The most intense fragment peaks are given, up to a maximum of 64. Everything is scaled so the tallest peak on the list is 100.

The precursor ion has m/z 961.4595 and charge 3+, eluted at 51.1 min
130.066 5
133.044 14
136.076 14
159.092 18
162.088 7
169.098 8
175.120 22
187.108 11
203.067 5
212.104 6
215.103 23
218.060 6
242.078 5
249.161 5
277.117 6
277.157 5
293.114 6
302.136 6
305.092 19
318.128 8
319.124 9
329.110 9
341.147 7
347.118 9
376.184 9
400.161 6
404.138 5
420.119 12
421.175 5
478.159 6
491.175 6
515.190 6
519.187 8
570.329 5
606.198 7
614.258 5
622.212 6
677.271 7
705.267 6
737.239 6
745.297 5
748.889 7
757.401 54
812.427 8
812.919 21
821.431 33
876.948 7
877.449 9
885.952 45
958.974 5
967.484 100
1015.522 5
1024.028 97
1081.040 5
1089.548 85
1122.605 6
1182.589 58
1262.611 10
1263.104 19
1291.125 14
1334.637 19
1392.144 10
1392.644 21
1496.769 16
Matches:
1. VDSGC[+57.0215]WMLYEQPNYSGLQYFLRR [99%]
Chemical formula: C130H188N34O37S2 | Theoretical neutral mass: 2881.3316 Da | Precursor error: +8.7 ppm | Intensity explained: 91% | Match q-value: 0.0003 | From protein: Gamma-crystallin D (CRYGD, P07320) | Protein positions: 38-60
What each peak is:
m/z 175.120: y1
m/z 757.401: y12²⁺
m/z 821.431: y13²⁺
m/z 885.952: y14²⁺
m/z 967.484: y15²⁺
m/z 1024.028: y16²⁺
m/z 1089.548: y17²⁺
m/z 1182.589: y18²⁺
m/z 1262.611: y19²⁺
m/z 1291.125: y20²⁺
m/z 1334.637: y21²⁺
m/z 1392.144: y22²⁺
m/z 215.103: b2
m/z 302.136: b3
m/z 519.187: b5
m/z 705.267: b6
m/z 1122.605: y9-NH3
m/z 1496.769: y12-NH3
m/z 748.889: y12-NH3²⁺
m/z 812.427: y13-H2O²⁺
m/z 812.919: y13-NH3²⁺
m/z 876.948: y14-H2O²⁺
m/z 958.974: y15-NH3²⁺
m/z 1015.522: y16-NH3²⁺
m/z 1081.040: y17-NH3²⁺
m/z 341.147: b4-H2O
m/z 187.108: a2
m/z 677.271: a6
m/z 203.067: internal-DS
m/z 212.104: internal-PN
m/z 218.060: internal-GC[+57.0215]
m/z 249.161: internal-LY-CO
m/z 277.157: internal-LY
m/z 293.114: internal-YE
m/z 305.092: internal-SGC[+57.0215]
m/z 318.128: internal-WM
m/z 319.124: internal-C[+57.0215]W-CO
m/z 347.118: internal-C[+57.0215]W
m/z 404.138: internal-GC[+57.0215]W
m/z 420.119: internal-DSGC[+57.0215]
m/z 421.175: internal-YEQ
m/z 478.159: internal-C[+57.0215]WM
m/z 491.175: internal-SGC[+57.0215]W
m/z 133.044: immonium C(cam)
m/z 136.076: immonium Y
m/z 159.092: immonium W
m/z 877.449: y14-H2O²⁺+i
m/z 1263.104: y19²⁺+i
m/z 1392.644: y22²⁺+i

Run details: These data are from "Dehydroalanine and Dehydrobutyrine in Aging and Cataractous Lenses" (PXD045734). This sample is of Homo sapiens origin. The digest was prepared with trypsin. The mass spectrometer used was Q Exactive, with HCD as the fragmentation method.